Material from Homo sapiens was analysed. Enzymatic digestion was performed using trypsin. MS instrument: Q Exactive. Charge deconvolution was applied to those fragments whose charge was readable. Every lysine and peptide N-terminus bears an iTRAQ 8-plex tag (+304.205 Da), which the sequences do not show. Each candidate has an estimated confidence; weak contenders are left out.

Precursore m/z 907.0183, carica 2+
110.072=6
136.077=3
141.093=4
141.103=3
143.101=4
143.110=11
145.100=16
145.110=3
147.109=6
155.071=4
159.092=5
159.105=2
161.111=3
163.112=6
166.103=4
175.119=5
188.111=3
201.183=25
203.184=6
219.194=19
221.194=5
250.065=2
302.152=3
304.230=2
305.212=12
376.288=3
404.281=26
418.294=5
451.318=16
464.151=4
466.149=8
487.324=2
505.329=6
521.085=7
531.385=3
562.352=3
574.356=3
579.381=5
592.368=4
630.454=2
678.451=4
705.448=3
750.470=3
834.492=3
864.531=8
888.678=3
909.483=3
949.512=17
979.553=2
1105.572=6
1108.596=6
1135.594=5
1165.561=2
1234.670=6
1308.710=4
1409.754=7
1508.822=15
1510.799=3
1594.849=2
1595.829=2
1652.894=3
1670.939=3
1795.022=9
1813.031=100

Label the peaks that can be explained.
y1 at 451.32, y2 at 579.38, y3 at 678.45, y4 at 864.53, y5 at 979.55, y6 at 1108.60, y8 at 1308.71, y9 at 1409.75, b1 at 404.28, b2 at 505.33, b3 at 592.37, b4 at 705.45, b5 at 834.49, b6 at 949.51, b7 at 1135.59, b8 at 1234.67, y2-NH3 at 562.35, b2-H2O at 487.32, b3-H2O at 574.36, a1 at 376.29, precursor at 1813.03, Imm-W at 159.09, cleaved tag at 305.21

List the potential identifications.
VTSIQ[Deamidated]DWVQK (0.99)

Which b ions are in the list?
b1, b2, b3, b4, b5, b6, b7 and b8.

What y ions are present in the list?
y1, y2, y3, y4, y5, y6, y8 and y9.

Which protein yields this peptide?
Haptoglobin (HP, P00738), residues 392 to 401.